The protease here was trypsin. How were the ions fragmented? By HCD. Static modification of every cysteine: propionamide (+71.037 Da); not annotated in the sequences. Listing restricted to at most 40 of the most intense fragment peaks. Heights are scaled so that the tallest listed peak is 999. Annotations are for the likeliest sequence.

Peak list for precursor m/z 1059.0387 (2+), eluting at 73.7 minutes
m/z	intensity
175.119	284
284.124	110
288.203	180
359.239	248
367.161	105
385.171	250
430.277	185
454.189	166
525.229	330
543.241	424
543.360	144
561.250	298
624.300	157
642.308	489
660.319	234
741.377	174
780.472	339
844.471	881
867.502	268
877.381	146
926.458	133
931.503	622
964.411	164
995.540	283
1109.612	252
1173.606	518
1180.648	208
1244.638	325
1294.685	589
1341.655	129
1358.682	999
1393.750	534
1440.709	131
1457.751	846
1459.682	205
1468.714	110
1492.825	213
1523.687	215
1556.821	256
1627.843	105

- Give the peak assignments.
  175.119	y1
284.124	b3-H2O
288.203	y2
359.239	y3
385.171	b4-H2O
430.277	y4
543.241	b6-H2O
543.360	y5
561.250	b6
642.308	b7-H2O
660.319	b7
741.377	b8-H2O
780.472	y8-CH4SO
844.471	y8
867.502	y9-CH4SO
926.458	b10-H2O
931.503	y9
1109.612	y11-CH4SO
1173.606	y11
1180.648	y12-CH4SO
1244.638	y12
1294.685	y13-CH4SO
1341.655	y13-NH3
1358.682	y13
1393.750	y14-CH4SO
1457.751	y14
1492.825	y15-CH4SO
1556.821	y15
1627.843	y16

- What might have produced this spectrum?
  ETATSAVVNANQSPGM(ox)LAAIR - near certain

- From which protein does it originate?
  Malate dehydrogenase (PANT1444_LOCUS4960, A0A7S0E7G3, Phaeocystis antarctica), residues 112 to 132.

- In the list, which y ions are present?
  y1, y2, y3, y4, y5, y8, y9, y11, y12, y13, y14, y15 and y16.